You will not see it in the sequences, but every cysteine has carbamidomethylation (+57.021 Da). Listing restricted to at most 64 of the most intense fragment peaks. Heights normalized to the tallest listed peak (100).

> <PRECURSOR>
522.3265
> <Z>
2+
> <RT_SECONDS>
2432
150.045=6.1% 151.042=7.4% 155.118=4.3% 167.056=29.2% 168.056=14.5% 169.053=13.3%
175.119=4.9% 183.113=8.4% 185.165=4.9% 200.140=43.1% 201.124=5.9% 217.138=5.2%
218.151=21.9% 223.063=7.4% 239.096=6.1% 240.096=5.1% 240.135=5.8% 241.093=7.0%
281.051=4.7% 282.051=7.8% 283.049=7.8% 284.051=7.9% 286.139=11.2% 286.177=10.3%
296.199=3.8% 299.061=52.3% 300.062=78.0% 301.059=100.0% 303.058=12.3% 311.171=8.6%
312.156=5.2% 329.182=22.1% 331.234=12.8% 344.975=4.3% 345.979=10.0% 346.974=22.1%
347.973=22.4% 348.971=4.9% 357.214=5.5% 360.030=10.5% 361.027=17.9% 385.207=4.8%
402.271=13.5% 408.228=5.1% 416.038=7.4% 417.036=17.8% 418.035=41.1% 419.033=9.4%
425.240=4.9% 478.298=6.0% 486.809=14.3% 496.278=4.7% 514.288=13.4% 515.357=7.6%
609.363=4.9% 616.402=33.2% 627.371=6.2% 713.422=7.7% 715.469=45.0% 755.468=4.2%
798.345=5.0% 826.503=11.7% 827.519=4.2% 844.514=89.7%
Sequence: AKEVTLAIAK [high, 99%]
Mods: none | Molecular formula: C47H86N12O14 | Share of listed intensity explained: 37% | Protein's organism: Aquifex aeolicus | Precursor neutral mass: 1042.638 Da
Fragment assignments: 218.151 -> y2, 331.234 -> y3, 402.271 -> y4, 515.357 -> y5, 616.402 -> y6, 715.469 -> y7, 844.514 -> y8, 486.809 -> y9++, 200.140 -> b2, 329.182 -> b3, 713.422 -> b7, 357.214 -> b7++, 826.503 -> b8, 201.124 -> y2-NH3, 478.298 -> y9-NH3++, 183.113 -> b2-NH3, 311.171 -> b3-H2O, 312.156 -> b3-NH3, 286.177 -> internal TLA

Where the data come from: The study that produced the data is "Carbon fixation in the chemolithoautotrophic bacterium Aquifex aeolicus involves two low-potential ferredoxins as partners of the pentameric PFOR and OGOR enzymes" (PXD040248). Sample: Aquifex aeolicus. The sample: strain: VF5; material: cells; medium: SME mineral medium with H2/CO2 and thiosulfate; time: late exponential phase; extract: soluble fraction. Digest: trypsin. Recorded with HCD fragmentation (instrument: Q Exactive).